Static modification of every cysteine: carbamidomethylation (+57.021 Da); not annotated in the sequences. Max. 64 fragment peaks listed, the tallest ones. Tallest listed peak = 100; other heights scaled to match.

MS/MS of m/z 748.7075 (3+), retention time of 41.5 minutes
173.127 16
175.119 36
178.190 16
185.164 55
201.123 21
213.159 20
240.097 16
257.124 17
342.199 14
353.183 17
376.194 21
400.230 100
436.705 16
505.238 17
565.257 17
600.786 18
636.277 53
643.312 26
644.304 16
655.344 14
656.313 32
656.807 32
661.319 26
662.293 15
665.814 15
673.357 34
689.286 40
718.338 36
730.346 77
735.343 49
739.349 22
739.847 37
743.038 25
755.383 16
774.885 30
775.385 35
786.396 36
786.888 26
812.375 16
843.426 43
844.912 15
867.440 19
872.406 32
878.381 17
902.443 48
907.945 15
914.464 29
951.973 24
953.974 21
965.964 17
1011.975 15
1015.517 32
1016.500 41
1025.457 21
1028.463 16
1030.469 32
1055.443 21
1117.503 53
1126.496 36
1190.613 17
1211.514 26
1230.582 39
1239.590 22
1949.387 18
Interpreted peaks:
* 175.119 = y1
* 376.194 = y4
* 505.238 = y5
* 636.277 = y6
* 735.343 = y7
* 872.406 = y8
* 436.705 = y8++
* 1030.469 = y10
* 1117.503 = y11
* 1230.582 = y12
* 907.945 = y17++
* 673.357 = b6
* 755.383 = b14++
* 655.344 = b6-H2O
* 743.038 = prec-NH3+++
First choice: KSVDKDPMLLSGTHVMEGSGR (99%)
PTMs: none; Theoretical neutral mass: 2243.1038 Da; Precursor mass error: -1.4 ppm; Share of listed intensity explained: 25%; Bond coverage: 11 of 20; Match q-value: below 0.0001; Protein: Plasma membrane calcium-transporting ATPase 2 (ATP2B2, Q01814); Organism: Homo sapiens; Neutral mass: 2243.101 Da; Order not fixed by the main ion series: K1-D4, K5-D6, P7-L9, G12-T13, G18-G20
Likely interfering peptide: LSSFYHHEAGVTALSQDPQR, charge 3, m/z 748.36; its peaks: b2 201.123, y3 400.230, y5 643.312, y6 730.346, y7 843.426, y8 914.464, y9 1015.517

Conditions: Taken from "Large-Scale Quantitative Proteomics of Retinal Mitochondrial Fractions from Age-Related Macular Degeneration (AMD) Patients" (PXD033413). Organism: Homo sapiens. Experimental condition: material: retinal pigment epithelium, organelle-enriched fraction; clinical group: no AMD (Minnesota Grading System stage 1). Digestion of the proteins employed trypsin. Instrument of acquisition: Orbitrap Fusion Lumos.